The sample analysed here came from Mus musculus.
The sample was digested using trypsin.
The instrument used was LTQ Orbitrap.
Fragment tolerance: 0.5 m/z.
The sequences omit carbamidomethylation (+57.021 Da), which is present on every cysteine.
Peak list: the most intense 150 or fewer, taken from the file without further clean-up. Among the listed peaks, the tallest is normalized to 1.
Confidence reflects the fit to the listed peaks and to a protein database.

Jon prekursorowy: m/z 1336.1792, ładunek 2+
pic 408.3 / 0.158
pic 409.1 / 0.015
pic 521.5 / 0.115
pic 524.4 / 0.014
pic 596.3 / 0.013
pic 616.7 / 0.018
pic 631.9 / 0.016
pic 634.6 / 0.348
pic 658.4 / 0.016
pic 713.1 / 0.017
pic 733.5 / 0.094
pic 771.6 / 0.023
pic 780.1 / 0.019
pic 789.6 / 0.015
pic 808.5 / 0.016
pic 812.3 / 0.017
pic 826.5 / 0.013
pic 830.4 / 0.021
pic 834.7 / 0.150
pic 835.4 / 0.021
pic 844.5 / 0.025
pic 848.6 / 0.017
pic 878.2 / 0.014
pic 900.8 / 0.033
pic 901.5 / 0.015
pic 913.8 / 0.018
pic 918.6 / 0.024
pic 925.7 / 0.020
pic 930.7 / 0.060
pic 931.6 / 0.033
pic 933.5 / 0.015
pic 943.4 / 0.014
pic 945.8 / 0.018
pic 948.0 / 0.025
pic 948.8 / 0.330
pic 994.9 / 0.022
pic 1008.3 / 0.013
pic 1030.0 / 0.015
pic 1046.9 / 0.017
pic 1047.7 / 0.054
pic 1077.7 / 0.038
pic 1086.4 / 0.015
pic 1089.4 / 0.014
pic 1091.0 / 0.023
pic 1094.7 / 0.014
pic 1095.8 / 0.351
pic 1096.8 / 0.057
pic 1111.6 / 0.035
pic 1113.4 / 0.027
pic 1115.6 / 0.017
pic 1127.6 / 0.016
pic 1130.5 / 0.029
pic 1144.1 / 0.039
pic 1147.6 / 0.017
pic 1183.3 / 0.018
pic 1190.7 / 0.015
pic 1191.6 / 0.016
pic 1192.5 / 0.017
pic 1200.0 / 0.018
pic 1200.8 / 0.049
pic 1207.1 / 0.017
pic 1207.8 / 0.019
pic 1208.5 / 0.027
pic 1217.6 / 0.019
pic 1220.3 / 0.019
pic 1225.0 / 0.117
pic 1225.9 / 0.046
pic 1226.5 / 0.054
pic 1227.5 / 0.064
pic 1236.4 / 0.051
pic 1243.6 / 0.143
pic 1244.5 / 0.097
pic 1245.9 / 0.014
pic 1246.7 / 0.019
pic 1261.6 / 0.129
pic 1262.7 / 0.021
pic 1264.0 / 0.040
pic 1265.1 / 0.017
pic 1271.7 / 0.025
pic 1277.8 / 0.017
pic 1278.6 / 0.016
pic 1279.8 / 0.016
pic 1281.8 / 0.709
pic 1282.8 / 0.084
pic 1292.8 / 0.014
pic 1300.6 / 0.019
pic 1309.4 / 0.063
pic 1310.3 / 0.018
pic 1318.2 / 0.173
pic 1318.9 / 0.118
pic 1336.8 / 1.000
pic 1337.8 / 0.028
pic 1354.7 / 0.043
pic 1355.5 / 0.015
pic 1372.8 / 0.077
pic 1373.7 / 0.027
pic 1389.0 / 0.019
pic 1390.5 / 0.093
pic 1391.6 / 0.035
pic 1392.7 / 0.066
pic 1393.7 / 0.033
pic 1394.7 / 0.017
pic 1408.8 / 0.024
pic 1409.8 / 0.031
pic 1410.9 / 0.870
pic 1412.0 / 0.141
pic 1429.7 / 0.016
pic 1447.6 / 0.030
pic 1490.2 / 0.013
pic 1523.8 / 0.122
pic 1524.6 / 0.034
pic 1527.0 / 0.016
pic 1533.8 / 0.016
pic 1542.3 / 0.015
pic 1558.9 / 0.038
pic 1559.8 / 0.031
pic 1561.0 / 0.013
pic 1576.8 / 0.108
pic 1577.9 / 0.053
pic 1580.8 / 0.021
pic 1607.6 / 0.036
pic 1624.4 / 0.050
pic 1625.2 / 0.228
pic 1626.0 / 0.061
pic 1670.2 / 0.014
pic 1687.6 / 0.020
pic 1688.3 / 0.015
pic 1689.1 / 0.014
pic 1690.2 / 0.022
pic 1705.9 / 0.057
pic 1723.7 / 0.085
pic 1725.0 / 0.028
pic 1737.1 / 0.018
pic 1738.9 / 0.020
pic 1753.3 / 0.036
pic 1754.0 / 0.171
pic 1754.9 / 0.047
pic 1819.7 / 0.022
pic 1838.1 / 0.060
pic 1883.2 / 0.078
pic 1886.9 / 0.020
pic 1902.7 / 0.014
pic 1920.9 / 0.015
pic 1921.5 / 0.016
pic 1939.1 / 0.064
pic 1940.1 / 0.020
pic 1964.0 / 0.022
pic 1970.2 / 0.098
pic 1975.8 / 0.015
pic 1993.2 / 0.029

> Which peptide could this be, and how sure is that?
VTAQSTNSEETIEGEFNTVLLAVGR(+6.02)
Confidence in the match: 0.99

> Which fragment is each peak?
408.3: y4
521.5: y5
634.6: y6
733.5: y7
834.7: y8
918.6: b9
930.7: y9-H2O
948.8: y9
1047.7: b10
1077.7: y10-H2O
1095.8: y10
1096.8: y10 M+1
1130.5: b11-H2O
1200.8: y22 2+
1207.8: y11-NH3
1225.0: y11
1225.9: y11 M+1
1243.6: b12-H2O
1244.5: b12-H2O M+1
1261.6: b12
1262.7: b12 M+1
1281.8: y12
1282.8: y12 M+1
1372.8: b13-H2O
1390.5: b13
1391.6: b13 M+1
1410.9: y13
1412.0: y13 M+1
1523.8: y14
1558.9: b15-H2O
1576.8: b15
1577.9: b15 M+1
1625.2: y15
1626.0: y15 M+1
1705.9: b16-H2O
1723.7: b16
1754.0: y16
1754.9: y16 M+1
1883.2: y17
1970.2: y18